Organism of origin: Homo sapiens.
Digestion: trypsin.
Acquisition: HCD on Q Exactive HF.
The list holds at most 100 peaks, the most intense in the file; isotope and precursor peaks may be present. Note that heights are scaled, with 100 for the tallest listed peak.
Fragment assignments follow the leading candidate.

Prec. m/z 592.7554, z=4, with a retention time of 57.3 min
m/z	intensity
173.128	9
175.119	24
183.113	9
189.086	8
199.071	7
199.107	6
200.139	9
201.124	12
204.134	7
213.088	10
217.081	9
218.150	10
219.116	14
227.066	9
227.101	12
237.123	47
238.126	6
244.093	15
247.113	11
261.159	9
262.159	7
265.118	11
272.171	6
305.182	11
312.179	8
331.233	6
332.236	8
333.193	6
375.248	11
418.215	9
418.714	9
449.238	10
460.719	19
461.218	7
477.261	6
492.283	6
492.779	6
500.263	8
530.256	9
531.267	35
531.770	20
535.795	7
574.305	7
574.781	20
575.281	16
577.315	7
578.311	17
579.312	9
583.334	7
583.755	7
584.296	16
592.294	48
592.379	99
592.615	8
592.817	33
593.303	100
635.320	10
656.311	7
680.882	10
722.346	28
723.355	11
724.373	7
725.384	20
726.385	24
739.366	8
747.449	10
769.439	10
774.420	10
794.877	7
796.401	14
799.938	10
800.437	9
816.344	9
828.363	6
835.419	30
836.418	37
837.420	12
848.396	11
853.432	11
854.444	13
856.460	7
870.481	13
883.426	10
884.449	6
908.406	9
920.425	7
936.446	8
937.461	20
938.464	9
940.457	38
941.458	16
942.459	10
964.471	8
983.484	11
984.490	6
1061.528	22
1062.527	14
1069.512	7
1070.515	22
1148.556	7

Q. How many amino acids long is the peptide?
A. The peptide is 19 residues long.

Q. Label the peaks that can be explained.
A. y1 (175.119), a2 (237.123), a2 13C (238.126), b2-H2O (247.113), b2 (265.118), y2 (312.179), y6^2 (418.215), y6^2 13C (418.714), y3 (449.238), y8^2 (531.267), y8^2 13C (531.770), y9^2 (574.781), y9^2 13C (575.281), y4 (635.320), y10^2 (656.311), y5 (722.346), y5 13C (723.355), y6 (835.419), y7 (964.471), y8 (1061.528), y8 13C (1062.527), y9 (1148.556)

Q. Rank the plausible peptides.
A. TYSEC[Propionamide]EDGTYSPEISWHHR - 99%

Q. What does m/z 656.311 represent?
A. That's y10^2 at m/z 656.311, in other words the last 10 residues (YSPEISWHHR), charge 2+.